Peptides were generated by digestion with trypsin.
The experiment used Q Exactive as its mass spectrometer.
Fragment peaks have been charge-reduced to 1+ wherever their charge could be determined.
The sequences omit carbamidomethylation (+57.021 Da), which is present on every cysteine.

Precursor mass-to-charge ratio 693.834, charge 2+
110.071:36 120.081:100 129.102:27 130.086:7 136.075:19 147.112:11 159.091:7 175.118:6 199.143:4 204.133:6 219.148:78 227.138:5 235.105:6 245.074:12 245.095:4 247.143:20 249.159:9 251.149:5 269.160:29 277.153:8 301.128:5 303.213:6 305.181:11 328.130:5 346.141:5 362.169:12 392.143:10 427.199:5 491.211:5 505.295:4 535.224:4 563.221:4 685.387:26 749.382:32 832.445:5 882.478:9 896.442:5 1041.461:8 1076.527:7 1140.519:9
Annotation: {"120.081": "imm. F", "129.102": "y1-H2O", "130.086": "y1-NH3", "147.112": "y1", "204.133": "y2", "219.148": "a2", "245.074": "internal DE", "245.095": "internal PM(ox)", "247.143": "b2", "305.181": "y3", "328.130": "internal PM(ox)T-H2O", "346.141": "internal PM(ox)T", "362.169": "b3", "392.143": "internal DEF", "491.211": "b4", "505.295": "y5", "685.387": "y7-CH4SO", "749.382": "y7", "896.442": "y8", "1076.527": "y10-CH4SO", "1140.519": "y10"}
Plausible peptides:
  FVDEFPM(ox)TVTGK (99%)
Modifications: oxidation on M7
Monoisotopic mass: 1385.6537 Da
Explained intensity: 68%
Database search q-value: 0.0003